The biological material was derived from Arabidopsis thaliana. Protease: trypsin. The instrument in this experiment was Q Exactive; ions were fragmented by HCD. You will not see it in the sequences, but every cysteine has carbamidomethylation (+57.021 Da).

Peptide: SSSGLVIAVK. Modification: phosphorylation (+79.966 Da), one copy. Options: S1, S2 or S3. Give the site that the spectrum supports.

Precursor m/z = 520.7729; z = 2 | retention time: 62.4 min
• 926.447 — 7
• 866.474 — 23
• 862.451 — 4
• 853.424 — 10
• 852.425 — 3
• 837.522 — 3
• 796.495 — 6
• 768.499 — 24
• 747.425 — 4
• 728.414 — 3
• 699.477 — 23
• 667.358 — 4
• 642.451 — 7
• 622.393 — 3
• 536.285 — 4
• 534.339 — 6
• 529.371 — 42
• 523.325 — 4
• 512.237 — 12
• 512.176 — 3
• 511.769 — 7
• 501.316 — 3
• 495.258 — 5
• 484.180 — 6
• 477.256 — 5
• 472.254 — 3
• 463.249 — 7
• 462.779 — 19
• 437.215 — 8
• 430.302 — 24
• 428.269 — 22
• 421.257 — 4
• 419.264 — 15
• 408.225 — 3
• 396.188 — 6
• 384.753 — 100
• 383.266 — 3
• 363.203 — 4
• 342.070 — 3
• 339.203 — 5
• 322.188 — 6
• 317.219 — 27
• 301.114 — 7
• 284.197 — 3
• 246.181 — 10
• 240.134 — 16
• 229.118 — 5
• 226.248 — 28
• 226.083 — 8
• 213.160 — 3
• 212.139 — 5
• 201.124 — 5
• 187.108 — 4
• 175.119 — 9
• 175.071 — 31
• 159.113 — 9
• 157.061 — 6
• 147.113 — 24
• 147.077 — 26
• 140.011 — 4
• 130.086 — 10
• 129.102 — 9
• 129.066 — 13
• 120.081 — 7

b2 at 175.071 and y8 at 866.474 can be explained by S3 but not by S2. S3, not S1, is consistent with b2 at 175.071, y9²⁺ at 477.256 and y8 at 866.474. The modification is on S3: SSS(ph)GLVIAVK.

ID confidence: 99%
Assigned peaks:
ion	m/z
y1	147.113
y2	246.181
y3	317.219
y4	430.302
y5	529.371
y6	642.451
y7	699.477
y8	866.474
y9²⁺	477.256
b2	175.071
b3	342.070
b5	512.176
y1-H2O	129.102
y1-NH3	130.086
y8-H3PO4	768.499
y8-H3PO4²⁺	384.753
y9-H3PO4²⁺	428.269
b2-H2O	157.061
b4-H3PO4	301.114
a2	147.077
a5	484.180
precursor-H2O²⁺	511.769
int LV	213.160
int VIA	284.197
int GLVI	383.266